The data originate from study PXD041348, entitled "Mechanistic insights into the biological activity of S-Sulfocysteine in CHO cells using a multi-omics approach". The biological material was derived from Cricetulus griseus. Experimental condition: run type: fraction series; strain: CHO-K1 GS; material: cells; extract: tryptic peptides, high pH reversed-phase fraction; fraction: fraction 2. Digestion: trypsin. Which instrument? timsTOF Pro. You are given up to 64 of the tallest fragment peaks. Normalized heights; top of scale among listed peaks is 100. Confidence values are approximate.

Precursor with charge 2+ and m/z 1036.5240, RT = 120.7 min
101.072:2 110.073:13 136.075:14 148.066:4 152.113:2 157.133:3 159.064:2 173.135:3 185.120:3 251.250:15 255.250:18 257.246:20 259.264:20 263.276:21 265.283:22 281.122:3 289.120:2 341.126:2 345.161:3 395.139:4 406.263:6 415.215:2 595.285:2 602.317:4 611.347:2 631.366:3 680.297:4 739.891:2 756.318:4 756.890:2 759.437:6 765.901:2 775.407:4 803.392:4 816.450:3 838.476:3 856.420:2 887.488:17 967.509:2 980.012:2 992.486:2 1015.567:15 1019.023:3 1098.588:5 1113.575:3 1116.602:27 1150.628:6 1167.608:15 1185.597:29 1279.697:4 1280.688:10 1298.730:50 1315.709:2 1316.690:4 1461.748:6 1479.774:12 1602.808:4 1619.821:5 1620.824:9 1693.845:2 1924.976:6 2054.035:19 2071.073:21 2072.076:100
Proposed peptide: (tmtpro)-TPQQGAQTSLYC(cam)ALTE [probable, 90%]
Modifications: a TMTpro tag on the N-terminus and carbamidomethylation on C12
Monoisotopic mass: 2071.0217 Da
Cleavages seen: 10 of 15
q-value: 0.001
Observed mass: 2071.033 Da
Residues whose order the peaks leave open: P2-Q3, S9-L10, C12-T15
Peaks accounted for:
mz,ion
1185.597,b9-H2O
1116.602,b8
887.488,b6
1015.567,b7
136.075,immonium Y
1479.774,b11
759.437,b4
1924.976,b15
1461.748,b11-H2O
406.263,b1
1098.588,b8-H2O
1316.690,b10
756.318,y6
395.139,internal YC(cam)A
816.450,b5
345.161,internal C(cam)AL
631.366,b3
101.072,immonium Q
1693.845,b13-NH3
415.215,y4-H2O